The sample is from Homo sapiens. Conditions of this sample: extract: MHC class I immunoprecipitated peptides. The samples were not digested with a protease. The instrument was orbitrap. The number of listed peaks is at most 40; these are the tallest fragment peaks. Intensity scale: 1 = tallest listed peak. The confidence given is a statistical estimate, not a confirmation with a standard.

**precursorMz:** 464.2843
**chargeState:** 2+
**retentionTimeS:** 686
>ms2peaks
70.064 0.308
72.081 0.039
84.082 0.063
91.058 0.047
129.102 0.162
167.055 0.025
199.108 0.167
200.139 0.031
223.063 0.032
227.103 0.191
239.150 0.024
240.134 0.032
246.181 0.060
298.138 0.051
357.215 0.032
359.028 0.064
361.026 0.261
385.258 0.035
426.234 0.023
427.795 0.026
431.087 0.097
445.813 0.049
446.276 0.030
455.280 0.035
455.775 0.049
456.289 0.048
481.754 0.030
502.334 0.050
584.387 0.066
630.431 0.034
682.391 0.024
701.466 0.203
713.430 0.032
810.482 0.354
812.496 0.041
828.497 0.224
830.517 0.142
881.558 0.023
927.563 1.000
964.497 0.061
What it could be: {"PEAKKQKV": "secure, 99%"}
Chemical formula: C41H74N12O12
Source protein: Nucleolin (NCL, P19338)
Residues: 291-298
Protein's organism: Homo sapiens
Measured neutral mass: 926.554 Da
Stretches of unproven order: K5-Q6
Assigned peaks:
* 927.563 = precursor
* 810.482 = b7
* 70.064 = immonium P
* 701.466 = y6
* 227.103 = b2
* 199.108 = a2
* 830.517 = y7
* 84.082 = immonium K-17
* 246.181 = y2
* 298.138 = b3
* 502.334 = y4
* 455.775 = precursor-17^2
* 812.496 = y7-18
* 72.081 = immonium V
* 455.280 = precursor-18^2
* 385.258 = KKQ internal
* 630.431 = y5
* 357.215 = y3-17
* 200.139 = AK internal
* 682.391 = b6
* 426.234 = b4